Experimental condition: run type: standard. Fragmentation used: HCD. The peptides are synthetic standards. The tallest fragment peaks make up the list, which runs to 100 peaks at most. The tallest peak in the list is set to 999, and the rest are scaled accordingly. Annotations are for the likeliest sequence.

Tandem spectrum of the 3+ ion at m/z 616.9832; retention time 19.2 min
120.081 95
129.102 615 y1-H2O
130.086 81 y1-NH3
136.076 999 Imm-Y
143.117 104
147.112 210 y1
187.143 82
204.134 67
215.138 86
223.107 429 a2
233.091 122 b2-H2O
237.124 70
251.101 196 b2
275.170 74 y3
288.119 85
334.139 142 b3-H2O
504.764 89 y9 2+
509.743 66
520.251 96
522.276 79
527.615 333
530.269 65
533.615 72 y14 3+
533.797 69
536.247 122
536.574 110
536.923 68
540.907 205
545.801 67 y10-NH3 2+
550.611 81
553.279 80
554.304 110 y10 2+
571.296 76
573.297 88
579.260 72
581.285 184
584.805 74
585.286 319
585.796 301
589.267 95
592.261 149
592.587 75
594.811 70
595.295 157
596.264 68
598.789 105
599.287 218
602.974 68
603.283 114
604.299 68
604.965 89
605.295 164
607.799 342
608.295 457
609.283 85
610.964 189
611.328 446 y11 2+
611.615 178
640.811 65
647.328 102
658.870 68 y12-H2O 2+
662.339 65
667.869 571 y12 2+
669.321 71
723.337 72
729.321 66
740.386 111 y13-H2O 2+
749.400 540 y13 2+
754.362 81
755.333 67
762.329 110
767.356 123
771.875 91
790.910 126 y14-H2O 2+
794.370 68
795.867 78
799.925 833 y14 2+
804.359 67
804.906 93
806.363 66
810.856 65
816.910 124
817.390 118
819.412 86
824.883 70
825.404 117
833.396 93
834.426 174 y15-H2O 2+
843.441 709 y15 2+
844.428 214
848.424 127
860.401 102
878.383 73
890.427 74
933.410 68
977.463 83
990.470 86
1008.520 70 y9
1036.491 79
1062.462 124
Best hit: YSTYLNVHTRTHTGAK (confidence 99%)
Molecular formula: C81H125N25O25
Calculated monoisotopic mass: 1847.9278 Da
Backbone bonds with an ion: 9 of 15
Measured neutral mass: 1847.928 Da